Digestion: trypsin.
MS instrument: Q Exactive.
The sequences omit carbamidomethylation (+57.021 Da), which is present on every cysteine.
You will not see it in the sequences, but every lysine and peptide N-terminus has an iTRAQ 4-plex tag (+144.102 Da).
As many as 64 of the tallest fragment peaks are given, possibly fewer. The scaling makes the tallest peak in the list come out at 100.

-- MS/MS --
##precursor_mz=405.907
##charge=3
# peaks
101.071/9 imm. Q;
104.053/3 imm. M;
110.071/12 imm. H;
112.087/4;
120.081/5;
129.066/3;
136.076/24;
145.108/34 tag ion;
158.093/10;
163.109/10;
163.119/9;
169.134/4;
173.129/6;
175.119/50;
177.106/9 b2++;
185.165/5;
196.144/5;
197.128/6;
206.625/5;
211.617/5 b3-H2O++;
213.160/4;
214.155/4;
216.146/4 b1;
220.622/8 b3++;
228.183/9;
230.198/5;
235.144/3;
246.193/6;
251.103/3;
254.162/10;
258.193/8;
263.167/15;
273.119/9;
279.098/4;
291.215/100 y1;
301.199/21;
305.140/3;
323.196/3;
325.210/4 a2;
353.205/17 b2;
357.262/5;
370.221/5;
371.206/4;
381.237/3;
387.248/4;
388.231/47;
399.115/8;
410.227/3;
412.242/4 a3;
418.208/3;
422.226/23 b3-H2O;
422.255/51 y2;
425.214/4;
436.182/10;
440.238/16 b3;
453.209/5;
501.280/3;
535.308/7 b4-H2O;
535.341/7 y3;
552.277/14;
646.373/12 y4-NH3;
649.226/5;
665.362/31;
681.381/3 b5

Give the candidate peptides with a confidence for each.
AHSIQIMK (secure)

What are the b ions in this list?
b1, b2, b3 and b5.

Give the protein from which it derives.
Large ribosomal subunit protein eL20 (Rpl18a, P62717), residues 121 to 128.